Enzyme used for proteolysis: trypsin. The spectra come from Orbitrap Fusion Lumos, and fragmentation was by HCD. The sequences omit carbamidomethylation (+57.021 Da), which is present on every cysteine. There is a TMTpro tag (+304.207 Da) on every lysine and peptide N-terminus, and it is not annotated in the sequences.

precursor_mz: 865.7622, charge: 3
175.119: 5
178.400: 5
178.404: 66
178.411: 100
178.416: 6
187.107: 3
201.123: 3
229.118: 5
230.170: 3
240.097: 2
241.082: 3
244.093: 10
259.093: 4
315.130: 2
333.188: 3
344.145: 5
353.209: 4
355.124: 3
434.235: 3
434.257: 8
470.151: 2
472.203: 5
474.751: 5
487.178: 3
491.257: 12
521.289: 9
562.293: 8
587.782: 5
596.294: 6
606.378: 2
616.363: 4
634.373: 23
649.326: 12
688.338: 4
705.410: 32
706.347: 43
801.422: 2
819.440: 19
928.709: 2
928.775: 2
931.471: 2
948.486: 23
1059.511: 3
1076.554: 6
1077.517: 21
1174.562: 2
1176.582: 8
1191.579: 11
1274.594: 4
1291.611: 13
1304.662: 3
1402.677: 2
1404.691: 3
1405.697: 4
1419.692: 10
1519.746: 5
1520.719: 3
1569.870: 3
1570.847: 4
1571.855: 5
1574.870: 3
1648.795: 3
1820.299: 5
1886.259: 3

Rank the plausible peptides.
1. ESLANEQDLDVEELGSAGTSAR, probability 99%

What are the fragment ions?
175.119 = y1 | 333.188 = y3 | 434.235 = y4 | 491.257 = y5 | 562.293 = y6 | 649.326 = y7 | 706.347 = y8 | 1077.517 = y11 | 1176.582 = y12 | 1291.611 = y13 | 1404.691 = y14 | 434.257 = b1 | 521.289 = b2 | 634.373 = b3 | 705.410 = b4 | 948.486 = b6 | 1076.554 = b7 | 1191.579 = b8 | 1304.662 = b9 | 1419.692 = b10 | 688.338 = y8-H2O | 801.422 = y9-H2O | 1274.594 = y13-NH3 | 616.363 = b3-H2O | 931.471 = b6-NH3 | 1174.562 = b8-NH3 | 1402.677 = b10-NH3 | 606.378 = a3 | 201.123 = int SL | 229.118 = int DL | 241.082 = int EE-H2O | 244.093 = int NE | 259.093 = int EE | 315.130 = int ANE | 344.145 = int DLD | 472.203 = int QDLD | 487.178 = int NEQD | 1405.697 = y14 isotope

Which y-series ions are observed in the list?
y1, y3, y4, y5, y6, y7, y8, y11, y12, y13 and y14.